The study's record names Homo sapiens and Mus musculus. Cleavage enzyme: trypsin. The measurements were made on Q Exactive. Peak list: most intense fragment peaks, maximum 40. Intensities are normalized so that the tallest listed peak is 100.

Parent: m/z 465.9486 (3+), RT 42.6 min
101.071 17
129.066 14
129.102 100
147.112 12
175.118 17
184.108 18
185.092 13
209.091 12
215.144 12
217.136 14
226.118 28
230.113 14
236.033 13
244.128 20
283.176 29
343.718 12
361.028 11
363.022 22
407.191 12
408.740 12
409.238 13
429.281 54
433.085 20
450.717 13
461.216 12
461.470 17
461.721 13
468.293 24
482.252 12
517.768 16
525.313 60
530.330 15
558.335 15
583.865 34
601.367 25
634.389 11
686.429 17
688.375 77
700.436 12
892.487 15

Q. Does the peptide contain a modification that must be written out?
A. Negative.

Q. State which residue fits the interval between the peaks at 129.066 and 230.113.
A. The observed gap, 101.047, agrees with the residue mass of threonine (T), 101.048.

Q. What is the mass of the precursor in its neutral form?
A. With 1.00728 as the proton mass, (m/z − 1.00728) × 3 = 1394.824 Da.

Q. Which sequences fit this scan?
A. GATPGKALVATPGKK [0.99]

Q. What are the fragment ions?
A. 101.071 [a2] | 129.066 [b2] | 129.102 [y1-H2O] | 147.112 [y1] | 215.144 [y4++] | 230.113 [b3] | 283.176 [internal PGK] | 429.281 [y4] | 530.330 [y5] | 583.865 [y12++] | 601.367 [y6] | 634.389 [y13++] | 700.436 [y7]

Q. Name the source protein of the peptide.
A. Nucleolin (NCL, P19338, Homo sapiens), residues 111 to 125.

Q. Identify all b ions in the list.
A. b2 and b3.